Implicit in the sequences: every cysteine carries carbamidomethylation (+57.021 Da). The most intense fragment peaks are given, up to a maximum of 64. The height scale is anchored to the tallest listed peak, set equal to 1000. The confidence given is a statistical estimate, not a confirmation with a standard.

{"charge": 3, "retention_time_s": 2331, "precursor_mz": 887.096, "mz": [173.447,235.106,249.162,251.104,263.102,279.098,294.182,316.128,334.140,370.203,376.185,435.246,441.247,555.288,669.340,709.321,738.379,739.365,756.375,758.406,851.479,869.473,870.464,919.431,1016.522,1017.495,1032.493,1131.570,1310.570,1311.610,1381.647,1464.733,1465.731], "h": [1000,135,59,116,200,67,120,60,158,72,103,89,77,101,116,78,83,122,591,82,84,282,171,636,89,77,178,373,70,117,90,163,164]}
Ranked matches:
#1 [Acetyl]-KQAEASVLFDFADYIYSNNFFK (moderate, 80%)
Precursor neutral mass: 2658.266 Da
Annotated peaks: y7+ = 919.43, b7+ = 756.38, b10+ = 1131.57, b8+ = 869.47, internal FD = 263.10, internal DFA = 334.14, internal FD-CO = 235.11, b7-NH3+ = 739.37, y2+ = 294.18, internal YS = 251.10, y5+ = 669.34, internal LFD = 376.19, y4+ = 555.29, y11+ = 1381.65, b9+ = 1016.52, b8++ = 435.25, b8-H2O+ = 851.48, b7-H2O+ = 738.38, y3+ = 441.25, b3+ = 370.20, internal DY = 279.10, internal SNN = 316.13

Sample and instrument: Sampled organism(s): Fusobacterium nucleatum subsp. nucleatum ATCC 23726. Sample conditions: strain: ATCC 23726. Digestion: trypsin. Run on Orbitrap Fusion, fragmented with HCD.